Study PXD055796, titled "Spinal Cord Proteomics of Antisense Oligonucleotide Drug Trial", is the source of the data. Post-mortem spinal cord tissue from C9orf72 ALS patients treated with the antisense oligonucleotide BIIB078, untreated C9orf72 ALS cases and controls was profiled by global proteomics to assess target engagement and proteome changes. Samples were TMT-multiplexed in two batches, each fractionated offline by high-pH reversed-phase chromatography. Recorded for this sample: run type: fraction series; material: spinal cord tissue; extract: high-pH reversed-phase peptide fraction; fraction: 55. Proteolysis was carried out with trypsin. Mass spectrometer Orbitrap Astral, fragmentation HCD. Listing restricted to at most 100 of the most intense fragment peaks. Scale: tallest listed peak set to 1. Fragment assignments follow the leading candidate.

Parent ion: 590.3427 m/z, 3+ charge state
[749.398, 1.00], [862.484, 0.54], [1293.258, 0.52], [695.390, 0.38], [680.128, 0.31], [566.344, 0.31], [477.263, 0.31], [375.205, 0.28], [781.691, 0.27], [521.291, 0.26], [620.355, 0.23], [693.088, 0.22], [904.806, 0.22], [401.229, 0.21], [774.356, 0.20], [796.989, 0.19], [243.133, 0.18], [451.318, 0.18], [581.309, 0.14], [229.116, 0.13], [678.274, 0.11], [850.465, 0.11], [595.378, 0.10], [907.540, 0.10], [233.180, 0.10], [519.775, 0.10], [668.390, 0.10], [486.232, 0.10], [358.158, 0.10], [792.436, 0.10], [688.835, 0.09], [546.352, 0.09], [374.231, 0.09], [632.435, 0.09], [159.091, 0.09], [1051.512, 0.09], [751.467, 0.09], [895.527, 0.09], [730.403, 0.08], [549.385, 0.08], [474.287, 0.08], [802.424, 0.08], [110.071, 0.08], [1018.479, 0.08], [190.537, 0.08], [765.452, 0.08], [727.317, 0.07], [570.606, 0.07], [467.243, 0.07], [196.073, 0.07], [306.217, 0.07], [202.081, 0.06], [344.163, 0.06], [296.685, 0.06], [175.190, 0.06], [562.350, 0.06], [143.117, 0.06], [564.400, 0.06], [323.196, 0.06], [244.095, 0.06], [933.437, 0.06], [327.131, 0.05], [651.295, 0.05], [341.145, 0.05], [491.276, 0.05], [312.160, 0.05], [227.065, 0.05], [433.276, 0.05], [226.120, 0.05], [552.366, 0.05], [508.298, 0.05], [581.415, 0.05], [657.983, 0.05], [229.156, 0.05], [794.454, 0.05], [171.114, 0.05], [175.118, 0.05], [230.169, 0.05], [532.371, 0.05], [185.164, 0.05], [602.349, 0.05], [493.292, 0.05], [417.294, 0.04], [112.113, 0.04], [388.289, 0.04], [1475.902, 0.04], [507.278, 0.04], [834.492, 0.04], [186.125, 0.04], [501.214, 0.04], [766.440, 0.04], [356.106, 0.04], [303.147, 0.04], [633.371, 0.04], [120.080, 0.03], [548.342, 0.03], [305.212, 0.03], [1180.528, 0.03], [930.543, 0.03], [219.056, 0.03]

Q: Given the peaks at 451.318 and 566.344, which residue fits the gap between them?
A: A residue mass of 115.027, that of aspartate (D), matches the observed gap of 115.026.

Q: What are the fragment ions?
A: 451.318 = y1 +K(tmtpro) | 566.344 = y2 +D | 695.390 = y3 +E | 794.454 = y4 +V | 907.540 = y5 +L | 521.291 = b2 +(tmtpro)-N(deam)T | 620.355 = b3 +V | 749.398 = b4 +E | 862.484 = b5 +L | 602.349 = b3-H2O | 493.292 = a2 | 834.492 = a5 | 305.212 = cleaved tag

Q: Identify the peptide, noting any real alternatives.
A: (tmtpro)-N(deam)TVELLVEDK(tmtpro), near certain

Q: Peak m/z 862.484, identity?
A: m/z 862.484 represents b5, namely the first 5 residues (NTVEL), charge 1+.

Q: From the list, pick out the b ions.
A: b2, b3, b4 and b5.

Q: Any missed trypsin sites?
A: No, none.

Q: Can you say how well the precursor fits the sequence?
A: Calculated m/z: 590.3445; error: -3.0 ppm.